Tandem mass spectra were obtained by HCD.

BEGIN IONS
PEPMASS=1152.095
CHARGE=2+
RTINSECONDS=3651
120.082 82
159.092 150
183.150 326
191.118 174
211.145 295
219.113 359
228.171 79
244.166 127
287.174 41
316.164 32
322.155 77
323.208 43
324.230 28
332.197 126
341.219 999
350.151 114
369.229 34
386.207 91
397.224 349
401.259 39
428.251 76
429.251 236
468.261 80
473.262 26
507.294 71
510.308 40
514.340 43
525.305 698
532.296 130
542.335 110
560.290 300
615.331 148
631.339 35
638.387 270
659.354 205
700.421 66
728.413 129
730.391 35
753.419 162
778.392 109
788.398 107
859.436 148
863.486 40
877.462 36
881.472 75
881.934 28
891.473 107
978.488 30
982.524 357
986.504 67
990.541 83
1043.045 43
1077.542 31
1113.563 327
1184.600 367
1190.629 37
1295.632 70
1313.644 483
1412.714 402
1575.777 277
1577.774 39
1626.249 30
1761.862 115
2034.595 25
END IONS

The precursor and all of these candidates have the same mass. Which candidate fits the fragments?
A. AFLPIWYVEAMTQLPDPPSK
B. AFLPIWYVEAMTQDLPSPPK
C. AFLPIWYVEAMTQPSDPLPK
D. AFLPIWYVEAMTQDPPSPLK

Result: B, AFLPIWYVEAMTQDLPSPPK. Match counts for b and y ions: 21 for A, 25 for B, 21 for C and 21 for D.

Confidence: 99%
Interpreted peaks:
244.17,y2 +PK
341.22,y3 +P
428.25,y4 +S
525.31,y5 +P
638.39,y6 +L
753.42,y7 +D
881.47,y8 +Q
982.52,y9 +T
1113.56,y10 +M
1184.60,y11 +A
1313.64,y12 +E
1412.71,y13 +V
1575.78,y14 +Y
788.40,y14^2
1761.86,y15 +W
986.50,y17^2 +PI
1043.05,y18^2 +L
219.11,b2 +AF
332.20,b3 +L
429.25,b4 +P
542.34,b5 +I
728.41,b6 +W
891.47,b7 +Y
990.54,b8 +V
1190.63,b10 +EA
323.21,y3-18
507.29,y5-18
1295.63,y12-18
191.12,a2
401.26,a4
514.34,a5
700.42,a6
863.49,a7
183.15,LP-28 internal
211.15,LP internal
322.16,WY-28 internal
324.23,LPI internal
350.15,WY internal
397.22,PIW internal
510.31,LPIW internal
560.29,PIWY internal
659.35,PIWYV internal
120.08,imm(F)
159.09,imm(W)